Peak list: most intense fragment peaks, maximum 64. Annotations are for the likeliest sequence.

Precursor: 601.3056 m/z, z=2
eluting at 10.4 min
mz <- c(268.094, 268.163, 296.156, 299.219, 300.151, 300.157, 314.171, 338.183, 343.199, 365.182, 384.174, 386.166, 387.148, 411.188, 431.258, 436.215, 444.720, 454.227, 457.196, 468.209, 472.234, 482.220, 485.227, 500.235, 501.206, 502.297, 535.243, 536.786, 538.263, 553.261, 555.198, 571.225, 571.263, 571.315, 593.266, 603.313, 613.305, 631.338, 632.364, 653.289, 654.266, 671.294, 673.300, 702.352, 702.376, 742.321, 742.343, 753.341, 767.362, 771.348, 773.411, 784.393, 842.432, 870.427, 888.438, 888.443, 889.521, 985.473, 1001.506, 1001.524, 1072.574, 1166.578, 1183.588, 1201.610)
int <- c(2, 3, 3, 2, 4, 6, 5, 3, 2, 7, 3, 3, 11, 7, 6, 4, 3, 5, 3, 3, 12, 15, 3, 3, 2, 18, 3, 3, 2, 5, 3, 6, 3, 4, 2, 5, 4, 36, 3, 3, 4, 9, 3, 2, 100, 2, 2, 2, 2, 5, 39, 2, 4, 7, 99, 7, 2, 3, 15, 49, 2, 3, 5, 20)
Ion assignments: 702.376 y7 | 1001.524 y10 | 773.411 y8 | 631.338 y6 | 1201.610 precursor | 502.297 y5 | 482.220 b5-H2O | 387.148 int N(deam)AAE | 411.188 b4-H2O | 870.427 y9-H2O | 888.443 y9 | 431.258 y4 | 300.157 int ALN(deam) | 553.261 b6-H2O | 314.171 b3 | 771.348 b8 | 436.215 y9-NH3++ | 444.720 y9++ | 571.263 b6 | 536.786 y11++ | 296.156 b3-H2O | 386.166 int AEAN | 500.235 b5 | 1072.574 y11 | 753.341 b8-H2O
Leading candidate: EALN(deam)AAEANVAK - confident, 99%
Mods: deamidation on N4
Molecular formula: C50H84N14O20
Precursor error: -1.7 ppm
Share of listed intensity explained: 59%
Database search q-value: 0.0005
Protein: Thioredoxin domain (Amuc_0147, B2ULU7)
Location: 145-156
Protein's organism: Akkermansia muciniphila
Residues the ladder does not order: N9-K12

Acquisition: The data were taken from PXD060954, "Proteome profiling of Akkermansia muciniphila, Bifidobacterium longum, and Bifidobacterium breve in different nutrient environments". Source organism: Akkermansia muciniphila ATCC BAA-835. Conditions of this sample: strain: ATCC BAA-835; treatment: monoculture; medium: BHI base medium; material: cell pellet; time: 24 h. Enzymatic digestion was performed using trypsin. What were the spectra measured on? timsTOF Pro.